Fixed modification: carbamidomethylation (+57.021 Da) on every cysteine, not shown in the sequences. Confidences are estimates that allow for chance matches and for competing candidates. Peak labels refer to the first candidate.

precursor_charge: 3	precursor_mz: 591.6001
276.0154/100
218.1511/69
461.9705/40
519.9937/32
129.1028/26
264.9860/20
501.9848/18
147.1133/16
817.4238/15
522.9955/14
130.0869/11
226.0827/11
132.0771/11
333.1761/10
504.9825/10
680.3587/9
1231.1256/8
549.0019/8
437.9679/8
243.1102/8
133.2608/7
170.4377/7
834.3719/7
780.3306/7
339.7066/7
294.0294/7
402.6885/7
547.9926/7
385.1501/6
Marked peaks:
y2 218.15
y1-H2O 129.10
y1 147.11
y7 817.42
y1-NH3 130.09
b2-NH3 226.08
y3 333.18
y6 680.36
b2 243.11
Rank 1: NQM[Oxidation]AM[Oxidation]NPHHTVFDAK, probability 0.90
Modified residues: oxidation on M3 and oxidation on M5; Chemical formula: C74H113N23O24S2; Monoisotopic mass: 1771.7770 Da; Precursor error: +0.8 ppm; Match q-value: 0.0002; Species: Verticillium dahliae

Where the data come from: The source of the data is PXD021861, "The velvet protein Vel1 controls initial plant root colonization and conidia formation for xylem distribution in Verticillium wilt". The origin of the sample is Verticillium dahliae JR2. Experimental condition: strain: JR2; material: mycelium; medium: potato dextrose medium; time: 72 h growth; extract: GFP-Trap affinity pull-down. The digest was prepared with trypsin. Measurements were performed with Q Exactive HF as the instrument. The software merged each recognised isotope cluster into one peak at charge 1.